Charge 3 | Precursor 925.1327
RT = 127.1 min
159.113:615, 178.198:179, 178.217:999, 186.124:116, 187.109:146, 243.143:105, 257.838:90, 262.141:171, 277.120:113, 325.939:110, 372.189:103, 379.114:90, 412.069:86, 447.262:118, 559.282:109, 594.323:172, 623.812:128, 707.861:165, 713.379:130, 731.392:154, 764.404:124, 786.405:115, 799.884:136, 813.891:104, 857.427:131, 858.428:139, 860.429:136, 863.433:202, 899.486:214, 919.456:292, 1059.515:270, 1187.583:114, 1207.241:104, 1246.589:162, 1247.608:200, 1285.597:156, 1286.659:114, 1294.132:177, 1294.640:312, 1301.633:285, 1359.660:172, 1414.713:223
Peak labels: 262.141 is y2, 447.262 is y4, 594.323 is y5, 731.392 is y6, 860.429 is y7, 1059.515 is y9, 1187.583 is y10, 1301.633 is y11, 1414.713 is y12, 707.861 is y12++, 764.404 is y13++, 1294.132 is y22++, 187.109 is b2, 786.405 is b8, 899.486 is b9, 559.282 is b10++, 1246.589 is b11, 623.812 is b11++, 1359.660 is b12, 713.379 is y6-H2O, 1247.608 is b22-H2O++, 159.113 is a2, 919.456 is parent-NH3+++, 186.124 is int GK, 372.189 is int GGKE, 1294.640 is y22++ iso1
Shortlist: {"SVGGKEDLIW(diox)ELLNQAQEHFGKDK": "90%"}
Elemental formula: C122H189N33O41; Calculated mass: 2772.3719 Da; Error: +1.6 ppm; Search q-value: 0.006; Stretches of unproven order: S1-V2, G3-L8, A16-Q17, G21-K22, D23-K24

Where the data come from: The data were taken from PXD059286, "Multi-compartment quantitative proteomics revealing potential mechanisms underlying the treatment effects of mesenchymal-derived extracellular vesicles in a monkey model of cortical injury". Sample source (organism): Macaca mulatta. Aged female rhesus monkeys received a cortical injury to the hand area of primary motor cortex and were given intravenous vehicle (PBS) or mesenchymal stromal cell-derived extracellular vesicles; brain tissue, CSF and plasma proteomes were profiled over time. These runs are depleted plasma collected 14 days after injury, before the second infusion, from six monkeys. Enzyme: trypsin. Run on Orbitrap Fusion Lumos, fragmented with HCD.